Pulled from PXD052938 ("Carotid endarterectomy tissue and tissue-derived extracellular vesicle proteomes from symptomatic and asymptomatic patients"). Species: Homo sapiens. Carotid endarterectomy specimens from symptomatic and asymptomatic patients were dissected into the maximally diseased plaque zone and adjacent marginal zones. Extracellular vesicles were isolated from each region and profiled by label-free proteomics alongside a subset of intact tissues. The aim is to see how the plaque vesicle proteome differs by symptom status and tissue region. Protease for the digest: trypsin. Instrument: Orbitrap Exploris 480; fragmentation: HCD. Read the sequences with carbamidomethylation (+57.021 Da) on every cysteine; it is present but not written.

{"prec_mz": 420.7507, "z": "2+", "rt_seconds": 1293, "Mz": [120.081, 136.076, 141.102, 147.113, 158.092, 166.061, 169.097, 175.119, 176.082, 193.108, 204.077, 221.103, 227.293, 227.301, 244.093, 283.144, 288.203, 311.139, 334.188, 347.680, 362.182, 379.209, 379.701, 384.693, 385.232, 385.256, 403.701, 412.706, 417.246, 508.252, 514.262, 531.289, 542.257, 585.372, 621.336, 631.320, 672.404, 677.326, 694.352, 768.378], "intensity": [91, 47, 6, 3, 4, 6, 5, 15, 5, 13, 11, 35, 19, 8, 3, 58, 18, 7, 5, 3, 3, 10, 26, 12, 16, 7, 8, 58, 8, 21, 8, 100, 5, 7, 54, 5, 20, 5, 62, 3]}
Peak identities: 175.119 [y1], 288.203 [y2], 385.256 [y3], 585.372 [y5], 672.404 [y6], 385.232 [y7²⁺], 169.097 [b2], 158.092 [y1-NH3], 141.102 [a2]
Best hit: APSSLPLR (confidence 90%)
Modified residues: none; Elemental formula: C37H65N11O11; Theoretical neutral mass: 839.4865 Da; Protein: Protein 4.2 (EPB42, P16452); Observed mass: 839.487 Da; Residues the ladder does not order: S4-L5